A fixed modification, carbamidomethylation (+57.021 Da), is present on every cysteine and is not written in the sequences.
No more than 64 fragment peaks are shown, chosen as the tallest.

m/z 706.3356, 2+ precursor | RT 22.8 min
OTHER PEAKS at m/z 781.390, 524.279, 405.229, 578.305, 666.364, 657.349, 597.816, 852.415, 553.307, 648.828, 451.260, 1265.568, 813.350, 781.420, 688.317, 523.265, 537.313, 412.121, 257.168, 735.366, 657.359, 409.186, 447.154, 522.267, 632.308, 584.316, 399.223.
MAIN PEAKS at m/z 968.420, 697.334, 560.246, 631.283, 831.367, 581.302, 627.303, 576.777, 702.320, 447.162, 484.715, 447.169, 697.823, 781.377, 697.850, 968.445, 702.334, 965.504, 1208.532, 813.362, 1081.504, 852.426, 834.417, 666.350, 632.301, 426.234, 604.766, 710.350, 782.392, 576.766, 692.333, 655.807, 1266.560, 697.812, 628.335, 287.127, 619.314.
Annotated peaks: 426.23 = b5-18 | 447.16 = y3 | 484.72 = y8^2+ | 553.31 = a6 | 560.25 = y4 | 576.78 = y10^2+ | 581.30 = b6 | 604.77 = b11^2+ | 627.30 = y11^2+ | 631.28 = y5 | 655.81 = y12^2+ | 657.35 = parent-98^2+ | 692.33 = b7-18 | 697.33 = parent-18^2+ | 697.82 = parent-17^2+ | 702.32 = y6 | 710.35 = b7 | 781.39 = b8 | 813.35 = y7-18 | 831.37 = y7 | 834.42 = b9-18 | 852.43 = b9 | 965.50 = b10 | 968.42 = y8 | 1081.50 = y9 | 1208.53 = b11 | 1265.57 = b12 | 1266.56 = b12 isotope
Interpretation: TGTALHEAALY(ph)GK (prob. 99%)
Modified residues: phosphorylation on Y11
Molecular formula: C59H95N16O22P
Share of listed intensity explained: 63%
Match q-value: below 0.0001
Protein's organism: Homo sapiens
Neutral mass: 1410.657 Da
Residues the ladder does not order: none

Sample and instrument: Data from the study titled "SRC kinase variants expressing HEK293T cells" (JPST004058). Sample: Homo sapiens. Sample details: strain: HEK293T; material: cell lysate; extract: TiO2 phosphopeptide enrichment. Peptides were produced with trypsin as the protease.